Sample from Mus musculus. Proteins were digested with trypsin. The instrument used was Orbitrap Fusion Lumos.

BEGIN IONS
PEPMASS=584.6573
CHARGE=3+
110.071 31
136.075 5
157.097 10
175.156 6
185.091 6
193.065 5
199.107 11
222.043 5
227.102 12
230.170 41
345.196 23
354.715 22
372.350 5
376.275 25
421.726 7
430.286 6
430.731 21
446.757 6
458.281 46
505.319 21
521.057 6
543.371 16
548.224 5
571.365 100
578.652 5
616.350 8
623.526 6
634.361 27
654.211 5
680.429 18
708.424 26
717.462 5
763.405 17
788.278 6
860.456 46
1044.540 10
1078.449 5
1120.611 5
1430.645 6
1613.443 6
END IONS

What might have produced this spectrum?
[TMT6plex]-DLLHPSPEEEK[TMT6plex]
Certainty: 99%
Next best: -

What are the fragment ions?
110.071 is immonium H; 157.097 is int(PS-CO); 185.091 is int(PS); 199.107 is int(PE-CO); 227.102 is int(PE); 230.170 is intact tag; 345.196 is b1; 354.715 is b4^2+; 376.275 is y1; 421.726 is y5-H2O^2+; 430.286 is a2; 430.731 is y5^2+; 446.757 is b6^2+; 458.281 is b2; 505.319 is y2; 543.371 is a3; 571.365 is b3; 578.652 is precursor-H2O^3+; 616.350 is y3-H2O; 634.361 is y3; 680.429 is a4; 708.424 is b4; 763.405 is y4; 860.456 is y5; 1044.540 is y7

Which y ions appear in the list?
y1, y2, y3, y4, y5 and y7.